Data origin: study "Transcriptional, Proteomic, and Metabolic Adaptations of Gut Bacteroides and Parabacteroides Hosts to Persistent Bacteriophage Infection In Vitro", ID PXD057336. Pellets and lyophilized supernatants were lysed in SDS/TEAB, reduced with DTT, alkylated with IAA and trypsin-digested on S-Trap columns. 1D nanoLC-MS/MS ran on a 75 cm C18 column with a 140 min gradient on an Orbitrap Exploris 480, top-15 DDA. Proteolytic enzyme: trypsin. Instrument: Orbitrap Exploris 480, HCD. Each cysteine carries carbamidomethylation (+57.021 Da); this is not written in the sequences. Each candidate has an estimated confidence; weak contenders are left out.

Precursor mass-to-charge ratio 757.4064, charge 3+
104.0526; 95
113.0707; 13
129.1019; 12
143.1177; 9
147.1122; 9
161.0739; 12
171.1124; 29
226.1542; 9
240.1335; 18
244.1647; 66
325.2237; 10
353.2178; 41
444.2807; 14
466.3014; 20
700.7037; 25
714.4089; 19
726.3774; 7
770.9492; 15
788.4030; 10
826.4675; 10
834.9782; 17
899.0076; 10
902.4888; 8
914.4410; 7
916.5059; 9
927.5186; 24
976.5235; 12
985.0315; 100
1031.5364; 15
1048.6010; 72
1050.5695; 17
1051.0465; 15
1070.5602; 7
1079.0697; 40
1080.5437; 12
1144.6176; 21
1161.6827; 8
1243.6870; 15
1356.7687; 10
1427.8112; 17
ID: LGMNGQQIALVLDKQTDSLPK isolated at M+1 - high, 90%
Mods: none
Share of listed intensity explained: 48%
Bond coverage: 14 of 20
Order not shown by the fragments: L1-G2, M3-N4, K14-D17, S18-L19
Interpreted peaks:
ion	m/z
immonium M	104.05
y1-H2O	129.10
a2	143.12
y1	147.11
b2	171.11
y2-H2O	226.15
y2	244.16
y4	444.28
y13++	714.41
y14++	770.95
y15-NH3++	826.47
y15++	834.98
y16++	899.01
y8	916.51
y17++	927.52
y9	1031.54
y10	1144.62
y11	1243.69
y12	1356.77
y13	1427.81